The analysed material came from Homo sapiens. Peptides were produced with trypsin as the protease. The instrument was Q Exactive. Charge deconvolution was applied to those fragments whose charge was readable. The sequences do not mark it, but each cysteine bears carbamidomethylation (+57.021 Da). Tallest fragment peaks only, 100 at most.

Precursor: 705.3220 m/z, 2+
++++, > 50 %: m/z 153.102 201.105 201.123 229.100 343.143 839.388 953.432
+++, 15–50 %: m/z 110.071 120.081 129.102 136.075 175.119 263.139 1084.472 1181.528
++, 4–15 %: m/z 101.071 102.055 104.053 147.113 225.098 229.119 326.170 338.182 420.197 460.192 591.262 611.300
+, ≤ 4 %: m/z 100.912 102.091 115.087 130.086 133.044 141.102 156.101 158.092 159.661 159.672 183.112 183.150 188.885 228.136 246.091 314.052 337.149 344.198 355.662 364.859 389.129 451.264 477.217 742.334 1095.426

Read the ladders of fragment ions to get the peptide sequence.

Since the precursor at m/z 705.3220 has charge 2+, its neutral mass is 1408.629 Da.

Beginning at water plus a proton (19.018), read the y ions from the C-terminus:
y1 175.119: +156.101 = R
y2 338.182: +163.063 = Y
y3 451.264: +113.082 = L/I
y4 611.300: +160.036 = C(+57.02)
y5 742.334: +131.034 = M
y6 839.388: +97.054 = P
y7 953.432: +114.044 = N
y8 1084.472: +131.040 = M
y9 1181.528: +97.056 = P
End of the y ladder to MH+: 228.11 = a gap, perhaps D + L/I, or E + V, or M + P

b ions: N-terminus first, starting mass one proton (1.007):
b2 229.119: +228.112 = a gap, perhaps D + L/I, or E + V, or M + P
b3 326.170: +97.051 = P

Together the steps give <228.112>PMNPMCLYR, with each open stretch written as its mass. L stands for leucine or isoleucine, which have the same mass.

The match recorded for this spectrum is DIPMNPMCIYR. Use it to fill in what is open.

- DI: calculated 228.111, observed 228.112
Calculated mass 1408.630 Da; observed 1408.629 Da.

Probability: 99%
Labelled peaks: 104.053: immonium M, 133.044: immonium C(cam), 136.075: immonium Y, 158.092: y1-NH3, 175.119: y1, 201.105: int PM-CO, 201.123: a2, 229.100: int PM, 229.119: b2, 246.091: int MN, 326.170: b3, 338.182: y2, 343.143: int PMN, 389.129: int PMC, 420.197: y6^2+, 451.264: y3, 477.217: y7^2+, 591.262: y9^2+, 611.300: y4, 742.334: y5, 839.388: y6, 953.432: y7, 1084.472: y8, 1181.528: y9